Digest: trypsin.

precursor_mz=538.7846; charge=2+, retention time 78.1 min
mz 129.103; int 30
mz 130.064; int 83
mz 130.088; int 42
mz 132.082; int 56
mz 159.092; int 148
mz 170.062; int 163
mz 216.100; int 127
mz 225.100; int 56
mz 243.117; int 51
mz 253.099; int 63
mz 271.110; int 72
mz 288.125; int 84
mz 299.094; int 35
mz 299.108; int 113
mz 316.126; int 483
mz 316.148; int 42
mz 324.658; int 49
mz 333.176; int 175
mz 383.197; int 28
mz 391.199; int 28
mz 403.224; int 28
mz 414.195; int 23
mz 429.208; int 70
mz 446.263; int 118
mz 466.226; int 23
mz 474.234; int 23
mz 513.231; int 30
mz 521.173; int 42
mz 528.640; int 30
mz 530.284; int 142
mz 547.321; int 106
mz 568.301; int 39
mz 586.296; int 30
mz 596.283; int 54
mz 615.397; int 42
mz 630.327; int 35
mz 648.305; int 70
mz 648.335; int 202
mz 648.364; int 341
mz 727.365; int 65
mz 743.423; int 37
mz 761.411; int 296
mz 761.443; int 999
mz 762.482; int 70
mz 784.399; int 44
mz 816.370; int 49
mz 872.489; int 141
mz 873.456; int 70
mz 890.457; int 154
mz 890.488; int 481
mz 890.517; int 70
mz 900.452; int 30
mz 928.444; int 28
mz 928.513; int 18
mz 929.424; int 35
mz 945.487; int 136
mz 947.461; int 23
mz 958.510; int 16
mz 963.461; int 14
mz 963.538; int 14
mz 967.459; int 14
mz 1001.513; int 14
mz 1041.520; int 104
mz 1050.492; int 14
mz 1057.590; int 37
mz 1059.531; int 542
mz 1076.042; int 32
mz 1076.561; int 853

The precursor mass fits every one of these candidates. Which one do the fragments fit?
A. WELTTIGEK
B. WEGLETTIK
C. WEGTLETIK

A. b and y ions that find a matching peak: 7 for A, 3 for B and 3 for C.

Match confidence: 0.99
Peak identities:
y3	333.176
y4	446.263
y6	648.364
y7	761.443
y8	890.488
b2	316.126
b3	429.208
y1-H2O	129.103
y1-NH3	130.088
y3-NH3	316.148
y5-NH3	530.284
y7-H2O	743.423
y8-H2O	872.489
y8-NH3	873.456
parent	1076.561
imm. W	159.092